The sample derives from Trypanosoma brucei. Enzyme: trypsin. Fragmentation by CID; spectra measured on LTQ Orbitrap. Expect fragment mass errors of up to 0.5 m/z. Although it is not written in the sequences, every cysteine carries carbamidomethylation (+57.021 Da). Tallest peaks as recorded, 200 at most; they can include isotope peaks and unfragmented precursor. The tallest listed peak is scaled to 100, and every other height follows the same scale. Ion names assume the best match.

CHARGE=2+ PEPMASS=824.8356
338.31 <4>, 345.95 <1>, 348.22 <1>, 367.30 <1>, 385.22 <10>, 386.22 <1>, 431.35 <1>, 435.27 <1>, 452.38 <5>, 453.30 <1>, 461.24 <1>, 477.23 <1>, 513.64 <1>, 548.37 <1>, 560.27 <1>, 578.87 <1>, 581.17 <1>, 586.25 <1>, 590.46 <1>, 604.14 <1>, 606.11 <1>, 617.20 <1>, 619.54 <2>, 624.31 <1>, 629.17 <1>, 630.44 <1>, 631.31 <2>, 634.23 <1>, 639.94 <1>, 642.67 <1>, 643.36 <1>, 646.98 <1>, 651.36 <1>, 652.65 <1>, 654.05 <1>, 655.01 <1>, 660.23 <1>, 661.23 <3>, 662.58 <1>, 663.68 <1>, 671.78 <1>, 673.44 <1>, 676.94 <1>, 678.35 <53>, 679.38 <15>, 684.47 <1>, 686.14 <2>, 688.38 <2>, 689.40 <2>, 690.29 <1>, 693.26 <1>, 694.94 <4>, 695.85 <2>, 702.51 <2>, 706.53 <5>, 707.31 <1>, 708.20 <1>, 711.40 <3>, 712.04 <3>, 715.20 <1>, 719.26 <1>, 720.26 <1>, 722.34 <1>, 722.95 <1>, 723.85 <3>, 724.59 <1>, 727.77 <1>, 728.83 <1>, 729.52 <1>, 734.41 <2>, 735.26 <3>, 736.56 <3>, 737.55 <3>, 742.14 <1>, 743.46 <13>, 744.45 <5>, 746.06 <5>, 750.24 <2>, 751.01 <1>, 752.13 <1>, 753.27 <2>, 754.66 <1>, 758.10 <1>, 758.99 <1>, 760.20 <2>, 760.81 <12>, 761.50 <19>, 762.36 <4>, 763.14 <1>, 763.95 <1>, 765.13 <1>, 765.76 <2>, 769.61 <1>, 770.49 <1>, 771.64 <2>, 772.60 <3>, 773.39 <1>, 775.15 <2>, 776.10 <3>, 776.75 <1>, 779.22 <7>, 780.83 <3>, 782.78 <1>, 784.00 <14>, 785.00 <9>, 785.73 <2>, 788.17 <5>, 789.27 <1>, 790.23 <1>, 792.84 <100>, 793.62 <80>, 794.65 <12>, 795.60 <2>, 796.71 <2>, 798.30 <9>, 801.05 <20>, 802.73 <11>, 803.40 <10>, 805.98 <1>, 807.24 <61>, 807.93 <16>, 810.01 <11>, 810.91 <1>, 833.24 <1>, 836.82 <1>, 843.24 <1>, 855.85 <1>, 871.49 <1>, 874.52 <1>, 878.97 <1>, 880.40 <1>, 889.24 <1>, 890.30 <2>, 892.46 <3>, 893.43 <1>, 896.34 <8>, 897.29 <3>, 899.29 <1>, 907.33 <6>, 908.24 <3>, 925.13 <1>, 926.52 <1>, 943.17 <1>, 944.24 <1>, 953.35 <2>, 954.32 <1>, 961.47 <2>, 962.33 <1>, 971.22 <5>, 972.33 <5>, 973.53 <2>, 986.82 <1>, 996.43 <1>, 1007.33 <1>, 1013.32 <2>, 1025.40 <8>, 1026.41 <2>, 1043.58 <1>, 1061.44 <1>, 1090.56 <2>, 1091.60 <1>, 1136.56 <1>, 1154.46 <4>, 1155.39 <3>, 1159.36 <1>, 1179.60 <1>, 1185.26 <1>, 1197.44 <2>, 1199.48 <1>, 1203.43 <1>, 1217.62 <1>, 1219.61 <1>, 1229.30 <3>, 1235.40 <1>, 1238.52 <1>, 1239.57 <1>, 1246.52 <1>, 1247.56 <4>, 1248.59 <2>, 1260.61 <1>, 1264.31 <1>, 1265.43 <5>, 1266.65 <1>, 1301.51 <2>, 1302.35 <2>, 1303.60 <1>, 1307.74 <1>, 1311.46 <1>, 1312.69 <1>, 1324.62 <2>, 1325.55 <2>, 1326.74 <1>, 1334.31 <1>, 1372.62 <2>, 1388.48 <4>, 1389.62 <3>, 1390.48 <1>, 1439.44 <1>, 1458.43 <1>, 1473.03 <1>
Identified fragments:
| m/z | ion |
|---|---|
| 807.24 | y6-H2O or b7-NH3 |
| 678.35 | y5 |
| 679.38 | y5 iso1 |
| 743.46 | y12 2+ |
| 896.34 | y7 |
| 1025.40 | y8 |
| 971.22 | b8 |
| 452.38 | y3 |
| 1154.46 | y9 |
| 1388.48 | y11 |
| 694.94 | y11 2+ |
| 338.31 | y2 |
| 1389.62 | y11 iso1 |
| 897.29 | y7 iso1 |
| 1155.39 | y9 iso1 |
| 735.26 | b6-H2O |
| 661.23 | y5-NH3 |
| 753.27 | b6 |
| 1026.41 | y8 iso1 |
| 453.30 | y3 iso1 |
Interpretation: YPSM(ox)EEAM(ox)PENYR
Probability correct: 99%
Other candidates: nothing close
Molecular formula: C69H101N17O26S2
Intensity explained: 26%
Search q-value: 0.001
From protein: Pyruvate, phosphate dikinase (Tb11.02.4150, Q385E1)
Residues: 319-331
Neutral mass: 1647.657 Da
Residues whose order the peaks leave open: S3-M4, A7-M8, P9-E10, Y12-R13